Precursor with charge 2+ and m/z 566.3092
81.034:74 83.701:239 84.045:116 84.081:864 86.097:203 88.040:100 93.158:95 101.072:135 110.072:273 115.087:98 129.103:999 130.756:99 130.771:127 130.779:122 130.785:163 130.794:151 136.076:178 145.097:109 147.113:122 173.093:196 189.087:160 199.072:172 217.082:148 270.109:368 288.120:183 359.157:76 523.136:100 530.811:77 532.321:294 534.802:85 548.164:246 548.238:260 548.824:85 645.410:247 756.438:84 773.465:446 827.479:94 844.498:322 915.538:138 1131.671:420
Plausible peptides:
1) DTAAQITQRK (prob. 99%)
Modifications: none
Formula: C46H82N16O17
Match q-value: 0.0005
Precursor neutral mass: 1130.604 Da
Order not fixed by the main ion series: D1-T2, T7-R9
Annotation: 84.05 immonium Q-17, 84.08 immonium K-17, 86.10 immonium L/I, 88.04 a(1), 101.07 immonium Q, 129.10 y(1)-18, 147.11 y(1), 189.09 a(2), 199.07 b(2)-18, 217.08 b(2), 270.11 b(3)-18, 288.12 b(3), 359.16 b(4), 532.32 y(4), 645.41 y(5), 756.44 y(6)-17, 773.47 y(6), 827.48 y(7)-17, 844.50 y(7), 915.54 y(8)

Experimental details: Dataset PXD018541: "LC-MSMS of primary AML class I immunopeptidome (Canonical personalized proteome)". The sample material stems from Homo sapiens. Sample conditions: material: leukemic blasts; clinical group: acute myeloid leukemia; extract: MHC class I peptides. Take into account that no protease digestion was applied to these peptides. Measured on Q Exactive HF.